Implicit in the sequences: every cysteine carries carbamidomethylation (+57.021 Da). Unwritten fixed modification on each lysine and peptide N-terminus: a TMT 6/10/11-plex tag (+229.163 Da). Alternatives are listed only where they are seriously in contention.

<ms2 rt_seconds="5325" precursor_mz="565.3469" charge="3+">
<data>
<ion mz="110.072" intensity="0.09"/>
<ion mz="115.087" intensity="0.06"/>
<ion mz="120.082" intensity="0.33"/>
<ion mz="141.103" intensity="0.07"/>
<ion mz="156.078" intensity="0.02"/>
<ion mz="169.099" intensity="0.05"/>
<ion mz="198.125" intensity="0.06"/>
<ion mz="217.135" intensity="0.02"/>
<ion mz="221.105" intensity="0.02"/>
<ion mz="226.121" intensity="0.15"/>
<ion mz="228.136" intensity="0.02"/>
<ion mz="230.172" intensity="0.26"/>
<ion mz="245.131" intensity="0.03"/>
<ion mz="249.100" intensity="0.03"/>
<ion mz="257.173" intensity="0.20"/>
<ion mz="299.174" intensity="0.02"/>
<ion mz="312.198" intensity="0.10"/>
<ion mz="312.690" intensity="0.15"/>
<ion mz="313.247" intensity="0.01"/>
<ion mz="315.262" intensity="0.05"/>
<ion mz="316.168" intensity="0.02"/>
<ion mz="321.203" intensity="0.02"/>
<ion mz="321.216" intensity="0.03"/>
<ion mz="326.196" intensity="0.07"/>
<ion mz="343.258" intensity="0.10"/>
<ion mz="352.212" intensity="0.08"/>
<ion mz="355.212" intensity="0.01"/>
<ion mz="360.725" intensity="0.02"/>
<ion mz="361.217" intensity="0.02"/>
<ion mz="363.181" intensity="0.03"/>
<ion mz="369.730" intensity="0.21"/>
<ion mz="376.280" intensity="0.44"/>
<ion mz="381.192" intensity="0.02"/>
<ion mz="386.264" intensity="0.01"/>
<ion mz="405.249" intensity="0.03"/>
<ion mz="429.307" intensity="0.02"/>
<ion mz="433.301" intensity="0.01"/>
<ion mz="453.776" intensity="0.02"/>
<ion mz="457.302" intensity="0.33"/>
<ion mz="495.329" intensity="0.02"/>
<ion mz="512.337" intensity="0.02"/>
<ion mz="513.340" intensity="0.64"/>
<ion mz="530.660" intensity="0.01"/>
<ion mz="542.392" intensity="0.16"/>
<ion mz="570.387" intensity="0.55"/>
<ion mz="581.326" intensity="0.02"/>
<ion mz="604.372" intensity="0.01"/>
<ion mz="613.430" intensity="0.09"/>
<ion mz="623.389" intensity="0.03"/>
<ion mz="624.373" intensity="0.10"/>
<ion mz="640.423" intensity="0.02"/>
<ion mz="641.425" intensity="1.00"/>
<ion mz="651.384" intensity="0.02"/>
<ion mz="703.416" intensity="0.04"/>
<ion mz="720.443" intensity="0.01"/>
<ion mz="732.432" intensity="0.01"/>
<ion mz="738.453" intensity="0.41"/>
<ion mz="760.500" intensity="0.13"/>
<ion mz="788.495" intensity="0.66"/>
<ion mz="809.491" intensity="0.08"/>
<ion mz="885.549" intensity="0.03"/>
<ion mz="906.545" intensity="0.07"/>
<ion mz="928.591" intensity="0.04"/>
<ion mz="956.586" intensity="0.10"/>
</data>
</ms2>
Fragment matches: 110.07 imm H | 120.08 imm F | 141.10 internal PA-CO | 169.10 internal PA | 198.13 internal PQ-CO | 217.14 internal FP-CO | 226.12 internal PQ | 228.14 internal NL | 230.17 tag ion | 245.13 internal FP | 257.17 y(2)++ | 299.17 internal NLA | 312.69 y(3)-NH3++ | 315.26 a(1) | 316.17 internal AFP | 321.20 y(3)++ | 343.26 b(1) | 361.22 y(4)-NH3++ | 363.18 internal PQH | 369.73 y(4)++ | 376.28 y(1) | 405.25 y(5)++ | 429.31 a(2) | 453.78 y(6)++ | 457.30 b(2) | 495.33 y(2)-H2O | 513.34 y(2) | 542.39 a(3) | 570.39 b(3) | 613.43 a(4) | 623.39 y(3)-H2O | 624.37 y(3)-NH3 | 641.43 b(4) | 720.44 y(4)-H2O | 738.45 y(4) | 760.50 a(5) | 788.50 b(5) | 809.49 y(5) | 885.55 b(6) | 906.55 y(6) | 928.59 a(7) | 956.59 b(7)
Potential peptides:
- INLAFPAPQHK [99%]
Mods: only the fixed ones; Mass error: +6.3 ppm; Species: Desulfitobacterium hafniense

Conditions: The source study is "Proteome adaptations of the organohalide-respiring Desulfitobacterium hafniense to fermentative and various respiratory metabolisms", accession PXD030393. The sample is from Desulfitobacterium hafniense DCB-2. Sample details: strain: DCB-2; material: cells; extract: OFF-Gel peptide fraction; fraction: 12. Proteolytic enzyme: trypsin. Acquisition: HCD on Orbitrap Fusion Lumos.